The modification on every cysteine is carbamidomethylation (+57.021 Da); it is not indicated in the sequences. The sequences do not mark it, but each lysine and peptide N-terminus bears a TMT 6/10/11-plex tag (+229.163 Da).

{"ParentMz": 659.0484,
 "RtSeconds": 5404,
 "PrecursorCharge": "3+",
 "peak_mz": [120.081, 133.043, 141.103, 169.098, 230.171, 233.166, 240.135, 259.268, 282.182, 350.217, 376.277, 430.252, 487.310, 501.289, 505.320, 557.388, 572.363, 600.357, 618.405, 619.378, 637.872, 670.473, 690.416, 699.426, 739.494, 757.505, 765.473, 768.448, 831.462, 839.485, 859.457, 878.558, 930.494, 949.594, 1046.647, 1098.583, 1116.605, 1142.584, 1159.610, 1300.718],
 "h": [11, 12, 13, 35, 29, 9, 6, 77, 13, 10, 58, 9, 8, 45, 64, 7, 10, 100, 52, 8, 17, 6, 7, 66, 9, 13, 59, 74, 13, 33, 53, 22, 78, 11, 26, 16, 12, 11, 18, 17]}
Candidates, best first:
1. LITLSIGENDAGWK: probable, 90%
PTMs: only the fixed ones
Molecular formula: C84[13C]8H149N19[15N]2O26
Explained intensity: 12%
Bonds covered: 6 of 13
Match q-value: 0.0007
Protein's organism: Bacillus subtilis
Precursor neutral mass: 1974.123 Da
Stretches of unproven order: L1-T3, I6-D10, G12-W13
Ion assignments: 376.277 [y1] | 619.378 [y3] | 690.416 [y4] | 557.388 [b3] | 670.473 [b4] | 757.505 [b5] | 739.494 [b5-H2O] | 230.171 [cleaved tag]
Likely also present: AEAVVCAPALFLEK [z=3] - 430.252 [b2] | 501.289 [b3] | 505.320 [y2] | 600.357 [b4] | 618.405 [y3] | 699.426 [b5] | 765.473 [y4] | 859.457 [b6] | 878.558 [y5] | 930.494 [b7] | 949.594 [y6] | 1046.647 [y7] | 1098.583 [b9]

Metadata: The biological source of the sample is Bacillus subtilis PY79. Protease: trypsin. Recorded on Orbitrap Fusion.